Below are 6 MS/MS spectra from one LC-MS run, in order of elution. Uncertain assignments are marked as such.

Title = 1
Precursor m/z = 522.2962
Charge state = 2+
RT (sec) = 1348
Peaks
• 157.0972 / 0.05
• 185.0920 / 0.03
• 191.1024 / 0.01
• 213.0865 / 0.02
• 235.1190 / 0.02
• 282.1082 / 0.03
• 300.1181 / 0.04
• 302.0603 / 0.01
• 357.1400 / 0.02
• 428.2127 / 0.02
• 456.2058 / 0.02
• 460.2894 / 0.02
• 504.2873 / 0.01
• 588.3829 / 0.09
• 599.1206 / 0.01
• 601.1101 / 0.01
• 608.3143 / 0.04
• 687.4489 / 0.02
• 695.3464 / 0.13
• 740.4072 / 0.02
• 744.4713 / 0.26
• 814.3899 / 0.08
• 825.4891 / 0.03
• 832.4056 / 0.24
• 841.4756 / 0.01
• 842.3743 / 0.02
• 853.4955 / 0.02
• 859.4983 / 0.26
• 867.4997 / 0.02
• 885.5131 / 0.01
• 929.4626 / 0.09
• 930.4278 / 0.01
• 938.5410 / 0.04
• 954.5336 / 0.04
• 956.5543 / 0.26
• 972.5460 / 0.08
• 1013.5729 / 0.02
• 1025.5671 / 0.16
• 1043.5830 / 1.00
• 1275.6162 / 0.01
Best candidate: SPDGVKRITA (prob. 0.99)
Calculated monoisotopic mass: 1042.5771 Da; Precursor mass error: +0.7 ppm; Backbone bonds with an ion: 9 of 9; Source protein: Nuclear protein localization protein 4 homolog (NPLOC4, Q8TAT6); Protein positions: 11-20; Protein's organism: Homo sapiens; Order not shown by the fragments: none
Assigned peaks:
a2+ 157.10
b2+ 185.09
y2+ 191.10
b3-H2O+ 282.11
b3+ 300.12
b4+ 357.14
a5+ 428.21
b5+ 456.21
y4+ 460.29
y5+ 588.38
y6+ 687.45
b7+ 740.41
y7+ 744.47
a8+ 825.49
b8+ 853.50
y8+ 859.50
y9-H2O+ 938.54
b9+ 954.53
y9+ 956.55
p+ 1043.58

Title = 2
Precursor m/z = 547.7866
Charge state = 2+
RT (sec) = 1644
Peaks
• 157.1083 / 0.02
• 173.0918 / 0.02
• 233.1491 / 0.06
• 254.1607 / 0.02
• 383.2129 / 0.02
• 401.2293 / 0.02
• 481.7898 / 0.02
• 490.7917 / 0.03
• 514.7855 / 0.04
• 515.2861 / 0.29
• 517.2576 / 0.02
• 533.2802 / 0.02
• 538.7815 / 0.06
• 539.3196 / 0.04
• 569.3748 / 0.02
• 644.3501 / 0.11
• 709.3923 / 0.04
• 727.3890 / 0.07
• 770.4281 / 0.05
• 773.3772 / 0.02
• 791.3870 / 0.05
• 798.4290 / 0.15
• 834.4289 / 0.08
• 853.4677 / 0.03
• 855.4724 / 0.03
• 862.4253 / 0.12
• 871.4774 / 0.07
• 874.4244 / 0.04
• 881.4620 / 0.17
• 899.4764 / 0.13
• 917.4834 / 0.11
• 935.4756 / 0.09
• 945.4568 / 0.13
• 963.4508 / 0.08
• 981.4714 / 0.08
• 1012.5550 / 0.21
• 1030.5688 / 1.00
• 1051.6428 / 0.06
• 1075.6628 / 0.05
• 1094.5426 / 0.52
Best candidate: RPFDKM(ox)ATL (prob. 0.90)
Calculated monoisotopic mass: 1093.5590 Da; Precursor mass error: -0.3 ppm; Backbone bonds with an ion: 5 of 8; Source protein: Neurofibromin (NF1, P21359); Protein positions: 1534-1542; Protein's organism: Homo sapiens; Order not shown by the fragments: R1-P2, D4-K5, T8-L9
Assigned peaks:
y2+ 233.15
b2+ 254.16
b3+ 401.23
p-H2O++ 538.78
b5+ 644.35
b6-CH4SO+ 727.39
b6-H2O+ 773.38
b6+ 791.39
b7-CH4SO+ 798.43
a7+ 834.43
b7+ 862.43
b8-CH4SO+ 899.48
b8-H2O+ 945.46

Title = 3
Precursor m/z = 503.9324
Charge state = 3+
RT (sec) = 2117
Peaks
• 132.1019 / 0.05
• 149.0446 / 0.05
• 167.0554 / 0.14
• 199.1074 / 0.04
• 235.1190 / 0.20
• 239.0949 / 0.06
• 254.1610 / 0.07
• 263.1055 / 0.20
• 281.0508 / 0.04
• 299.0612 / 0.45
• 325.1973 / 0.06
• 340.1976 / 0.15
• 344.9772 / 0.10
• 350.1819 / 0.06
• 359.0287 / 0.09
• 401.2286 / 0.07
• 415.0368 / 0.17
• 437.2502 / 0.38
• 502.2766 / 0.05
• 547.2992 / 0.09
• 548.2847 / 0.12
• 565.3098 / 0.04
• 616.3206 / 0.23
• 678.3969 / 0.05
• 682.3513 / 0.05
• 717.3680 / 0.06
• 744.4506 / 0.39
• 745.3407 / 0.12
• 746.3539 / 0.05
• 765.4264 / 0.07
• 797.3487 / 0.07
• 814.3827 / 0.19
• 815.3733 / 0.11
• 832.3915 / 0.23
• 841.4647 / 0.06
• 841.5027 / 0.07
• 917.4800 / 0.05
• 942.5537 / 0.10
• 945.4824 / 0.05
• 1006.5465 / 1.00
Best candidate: RPFTNESLQPHAL (prob. 0.99)
Calculated monoisotopic mass: 1508.7736 Da; Precursor mass error: +1.2 ppm; Backbone bonds with an ion: 10 of 12; Source protein: Kinesin-like protein KIF22 (KIF22, Q14807); Protein positions: 371-383; Protein's organism: Homo sapiens; Order not shown by the fragments: R1-P2, H11-A12
Assigned peaks:
y1+ 132.10
b2+ 254.16
y3+ 340.20
b3+ 401.23
y4+ 437.25
b4+ 502.28
y5-NH3+ 548.28
y5+ 565.31
b5+ 616.32
y6+ 678.40
y7+ 765.43
b7-H2O+ 814.38
b7-NH3+ 815.37
b7+ 832.39
a8+ 917.48
b8+ 945.48

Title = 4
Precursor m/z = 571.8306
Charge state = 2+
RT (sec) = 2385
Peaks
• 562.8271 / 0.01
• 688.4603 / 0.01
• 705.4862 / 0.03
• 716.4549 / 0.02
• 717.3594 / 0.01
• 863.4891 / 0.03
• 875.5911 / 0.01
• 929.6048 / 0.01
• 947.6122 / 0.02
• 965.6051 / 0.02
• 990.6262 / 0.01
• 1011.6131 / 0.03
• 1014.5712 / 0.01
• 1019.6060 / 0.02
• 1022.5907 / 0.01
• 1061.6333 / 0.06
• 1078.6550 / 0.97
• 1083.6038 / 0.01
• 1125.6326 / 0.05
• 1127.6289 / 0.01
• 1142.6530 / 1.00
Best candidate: RLRPPIM(ox)IM (prob. 0.55)
Assigned peaks:
p-H2O++ 562.83
b6-NH3+ 716.45
y6+ 717.36
b7-NH3+ 863.49
b8-CH4SO+ 929.60
p+ 1142.65

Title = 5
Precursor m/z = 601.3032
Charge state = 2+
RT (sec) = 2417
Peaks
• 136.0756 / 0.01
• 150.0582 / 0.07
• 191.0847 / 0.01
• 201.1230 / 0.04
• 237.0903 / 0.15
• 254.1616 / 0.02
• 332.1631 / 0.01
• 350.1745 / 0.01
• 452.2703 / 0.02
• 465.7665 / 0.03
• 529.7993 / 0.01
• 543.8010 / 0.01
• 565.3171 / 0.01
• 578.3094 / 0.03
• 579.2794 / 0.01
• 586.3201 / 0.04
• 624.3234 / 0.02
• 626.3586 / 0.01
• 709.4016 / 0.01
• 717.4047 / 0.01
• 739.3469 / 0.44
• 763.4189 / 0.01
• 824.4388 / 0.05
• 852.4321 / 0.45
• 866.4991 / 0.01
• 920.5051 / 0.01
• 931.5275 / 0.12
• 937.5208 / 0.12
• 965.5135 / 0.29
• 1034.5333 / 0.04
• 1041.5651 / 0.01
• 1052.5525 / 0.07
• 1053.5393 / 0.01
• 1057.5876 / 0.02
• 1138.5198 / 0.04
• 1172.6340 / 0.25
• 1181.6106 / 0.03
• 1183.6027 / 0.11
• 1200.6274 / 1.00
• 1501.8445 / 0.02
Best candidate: RPQGGQDILSM (prob. 0.99)
Calculated monoisotopic mass: 1200.5921 Da; Precursor mass error: -0.2 ppm; Backbone bonds with an ion: 6 of 10; Source protein: RuvB-like 1 (RUVBL1, Q9Y265); Protein positions: 249-259; Protein's organism: Homo sapiens; Order not shown by the fragments: R1-P2, Q3-Q6
Assigned peaks:
y1+ 150.06
LS internal 201.12
y2+ 237.09
b2+ 254.16
y3-H2O+ 332.16
y3+ 350.17
b6+ 624.32
b7+ 739.35
a8+ 824.44
b8+ 852.43
a9+ 937.52
b9+ 965.51
b10-H2O+ 1034.53
b10+ 1052.55

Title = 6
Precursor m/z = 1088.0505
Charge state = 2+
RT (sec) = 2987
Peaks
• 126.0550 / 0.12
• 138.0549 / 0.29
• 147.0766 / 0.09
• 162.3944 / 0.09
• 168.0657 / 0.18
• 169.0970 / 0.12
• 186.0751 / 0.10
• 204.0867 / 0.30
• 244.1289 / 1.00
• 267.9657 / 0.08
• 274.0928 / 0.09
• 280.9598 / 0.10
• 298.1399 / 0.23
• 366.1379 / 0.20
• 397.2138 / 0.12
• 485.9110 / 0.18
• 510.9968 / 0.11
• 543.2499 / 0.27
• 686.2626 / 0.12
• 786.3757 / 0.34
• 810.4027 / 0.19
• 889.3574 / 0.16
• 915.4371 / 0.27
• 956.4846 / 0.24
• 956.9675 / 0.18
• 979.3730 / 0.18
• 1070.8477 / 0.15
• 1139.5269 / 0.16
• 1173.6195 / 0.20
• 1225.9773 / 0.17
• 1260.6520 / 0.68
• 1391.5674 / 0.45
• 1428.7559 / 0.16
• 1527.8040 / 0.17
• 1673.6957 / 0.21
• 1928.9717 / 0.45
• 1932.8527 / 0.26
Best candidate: APEPSTVQILHSPAVEGSQVE (prob. 0.90)
Calculated monoisotopic mass: 2174.0855 Da; Precursor mass error: +0.4 ppm; Backbone bonds with an ion: 9 of 20; Source protein: B-cell receptor CD22 (CD22, P20273); Protein positions: 330-350; Protein's organism: Homo sapiens; Order not shown by the fragments: A1-P2, P4-Q8, P13-A14, E16-Q19, V20-E21
Assigned peaks:
b2+ 169.10
b3+ 298.14
b8+ 810.40
y9+ 915.44
b19-NH3++ 956.48
y11+ 1139.53
b11+ 1173.62
b12+ 1260.65
b14+ 1428.76
b15+ 1527.80
b19+ 1928.97

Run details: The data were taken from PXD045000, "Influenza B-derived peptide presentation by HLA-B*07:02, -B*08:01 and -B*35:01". The analysed material came from Homo sapiens. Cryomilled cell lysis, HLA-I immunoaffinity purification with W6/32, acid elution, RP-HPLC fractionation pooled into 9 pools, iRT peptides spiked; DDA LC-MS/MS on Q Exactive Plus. Sample details: strain: C1R.B*07:02; material: B-lymphoblastoid cells; genotype: transfected with HLA-B*07:02; treatment: uninfected; extract: HLA class I peptides immunopurified with W6/32 antibody; fraction: pool 7. Protease: none.